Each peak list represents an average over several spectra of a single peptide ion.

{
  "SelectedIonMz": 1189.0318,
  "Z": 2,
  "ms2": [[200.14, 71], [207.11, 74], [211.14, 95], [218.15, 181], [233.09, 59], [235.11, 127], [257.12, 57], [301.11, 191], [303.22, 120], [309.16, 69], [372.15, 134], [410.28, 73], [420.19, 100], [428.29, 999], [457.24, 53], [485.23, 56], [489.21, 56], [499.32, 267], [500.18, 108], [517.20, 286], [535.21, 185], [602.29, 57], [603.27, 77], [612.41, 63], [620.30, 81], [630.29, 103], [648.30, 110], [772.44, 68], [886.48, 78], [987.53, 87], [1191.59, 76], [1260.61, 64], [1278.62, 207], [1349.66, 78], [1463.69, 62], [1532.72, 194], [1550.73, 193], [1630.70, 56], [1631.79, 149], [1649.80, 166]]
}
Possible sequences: {"YAGQDIVS(+79.97)NASCTTNC(+57.02)LAPLAK": "98%"}
Molecular formula: C96H158N27O37PS2 | Source protein: Glyceraldehyde-3-phosphate dehydrogenase A (gapA, P0A9B2) | Organism: Escherichia coli | Order not fixed by the main ion series: Y1-A2, G3-Q4, C12-T13, P19-L20, A21-K22
Fragment annotation: 200.14 is y2-H2O, 207.11 is a2, 211.14 is int PL, 218.15 is y2, 235.11 is b2, 257.12 is int AGQ, 301.11 is int GQD, 372.15 is int AGQD, 410.28 is y4-H2O, 420.19 is b4, 428.29 is y4, 489.21 is int TNC(+57.02)L, 499.32 is y5, 517.20 is b5-H2O, 535.21 is b5, 612.41 is y6, 620.30 is a6, 630.29 is b6-H2O, 648.30 is b6, 772.44 is y7, 886.48 is y8, 987.53 is y9, 1191.59 is y11, 1260.61 is y12-H2O, 1278.62 is y12, 1349.66 is y13, 1463.69 is y14, 1532.72 is y15-H3PO4, 1630.70 is y15, 1631.79 is y16-H3PO4

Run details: Source organism: Escherichia coli. Fragmented by HCD.